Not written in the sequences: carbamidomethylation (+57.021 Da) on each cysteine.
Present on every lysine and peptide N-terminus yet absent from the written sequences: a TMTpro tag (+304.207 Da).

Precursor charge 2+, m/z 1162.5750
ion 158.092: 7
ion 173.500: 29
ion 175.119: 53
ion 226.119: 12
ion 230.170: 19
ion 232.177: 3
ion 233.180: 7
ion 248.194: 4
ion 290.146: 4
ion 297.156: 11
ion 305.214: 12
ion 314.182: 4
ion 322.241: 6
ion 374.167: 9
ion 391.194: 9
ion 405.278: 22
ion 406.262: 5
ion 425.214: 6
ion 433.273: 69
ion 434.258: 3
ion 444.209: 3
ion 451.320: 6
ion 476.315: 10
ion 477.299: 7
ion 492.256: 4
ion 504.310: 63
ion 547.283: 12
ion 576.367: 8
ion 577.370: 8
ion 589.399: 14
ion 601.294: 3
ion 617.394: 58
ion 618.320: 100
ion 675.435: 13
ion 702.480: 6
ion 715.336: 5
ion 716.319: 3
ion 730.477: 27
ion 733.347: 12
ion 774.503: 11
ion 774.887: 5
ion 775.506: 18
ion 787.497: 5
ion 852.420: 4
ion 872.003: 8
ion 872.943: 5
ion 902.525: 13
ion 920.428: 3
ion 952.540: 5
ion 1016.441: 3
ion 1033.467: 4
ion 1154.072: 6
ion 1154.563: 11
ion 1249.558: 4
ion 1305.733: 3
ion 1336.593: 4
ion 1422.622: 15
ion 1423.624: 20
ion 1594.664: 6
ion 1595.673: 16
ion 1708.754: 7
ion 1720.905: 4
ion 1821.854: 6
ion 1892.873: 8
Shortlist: {"QALLGDSSSQNWDAGVTDR": 0.99}
Mods: only the fixed ones
Theoretical neutral mass: 2323.1365 Da
Error: -0.5 ppm
Explained intensity: 66%
Bond coverage: 13 of 18
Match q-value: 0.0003
Source protein: Syntaxin-6 (Stx6, Q63635)
Peak annotations:
  175.119 y1
  290.146 y2
  391.194 y3
  547.283 y5
  618.320 y6
  733.347 y7
  1033.467 y9
  1422.622 y13
  1594.664 y15
  433.273 b1
  504.310 b2
  617.394 b3
  730.477 b4
  787.497 b5
  902.525 b6
  158.092 y1-NH3
  374.167 y3-NH3
  601.294 y6-NH3
  715.336 y7-H2O
  716.319 y7-NH3
  1016.441 y9-NH3
  405.278 a1
  476.315 a2
  589.399 a3
  702.480 a4
  305.214 tag ion
  1423.624 y13 13C

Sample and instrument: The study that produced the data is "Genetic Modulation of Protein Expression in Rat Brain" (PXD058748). Biological source: Rattus norvegicus. Sample details: material: whole brain. Cleavage enzyme: trypsin. Mass spectrometer: Orbitrap Fusion. Fragmentation method: HCD.